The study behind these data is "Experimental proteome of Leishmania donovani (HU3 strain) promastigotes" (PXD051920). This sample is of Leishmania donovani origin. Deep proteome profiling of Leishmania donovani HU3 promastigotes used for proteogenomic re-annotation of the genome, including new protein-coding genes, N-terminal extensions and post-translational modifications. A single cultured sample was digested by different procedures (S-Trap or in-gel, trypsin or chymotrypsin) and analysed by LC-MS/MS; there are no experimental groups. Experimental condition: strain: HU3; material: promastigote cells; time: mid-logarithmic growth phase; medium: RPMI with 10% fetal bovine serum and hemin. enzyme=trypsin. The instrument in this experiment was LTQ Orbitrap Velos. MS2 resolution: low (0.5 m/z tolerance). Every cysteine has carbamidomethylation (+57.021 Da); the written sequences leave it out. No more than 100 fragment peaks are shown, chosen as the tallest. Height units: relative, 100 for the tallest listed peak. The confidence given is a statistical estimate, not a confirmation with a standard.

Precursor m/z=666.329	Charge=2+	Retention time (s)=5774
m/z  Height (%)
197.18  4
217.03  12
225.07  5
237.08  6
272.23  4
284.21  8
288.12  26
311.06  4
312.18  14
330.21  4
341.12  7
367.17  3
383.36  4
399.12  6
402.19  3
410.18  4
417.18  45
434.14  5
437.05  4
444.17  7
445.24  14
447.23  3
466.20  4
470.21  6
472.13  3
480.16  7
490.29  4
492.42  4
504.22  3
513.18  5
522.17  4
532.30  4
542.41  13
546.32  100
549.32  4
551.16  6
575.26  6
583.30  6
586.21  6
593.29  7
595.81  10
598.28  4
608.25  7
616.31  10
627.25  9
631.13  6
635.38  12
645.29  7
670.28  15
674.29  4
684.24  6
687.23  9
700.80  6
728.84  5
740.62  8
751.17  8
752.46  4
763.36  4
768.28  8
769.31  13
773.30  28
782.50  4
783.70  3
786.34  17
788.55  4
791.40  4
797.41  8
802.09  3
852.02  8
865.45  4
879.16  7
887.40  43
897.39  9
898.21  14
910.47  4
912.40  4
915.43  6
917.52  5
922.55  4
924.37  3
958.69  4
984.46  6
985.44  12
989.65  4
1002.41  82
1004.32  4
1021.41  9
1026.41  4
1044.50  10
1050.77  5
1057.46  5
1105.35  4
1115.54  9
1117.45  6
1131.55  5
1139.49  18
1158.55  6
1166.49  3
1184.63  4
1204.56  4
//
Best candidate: DTIDNQVEELR
Confidence: 99%
Modified residues: none | Calculated monoisotopic mass: 1330.6365 Da | Intensity explained: 56% | Backbone bonds with an ion: 8 of 10 | Observed mass: 1330.643 Da | Residues whose order the peaks leave open: D1-T2, L10-R11
Assigned peaks: 288.12: y2, 417.18: y3, 546.32: y4, 645.29: y5, 773.30: y6, 887.40: y7, 1002.41: y8, 1115.54: y9, 217.03: b2, 330.21: b3, 445.24: b4, 687.23: b6, 786.34: b7, 915.43: b8, 1044.50: b9, 627.25: y5-H2O, 984.46: y8-H2O, 985.44: y8-NH3, 312.18: b3-H2O, 670.28: b6-NH3, 768.28: b7-H2O, 769.31: b7-NH3, 897.39: b8-H2O, 1026.41: b9-H2O, 1139.49: b10-H2O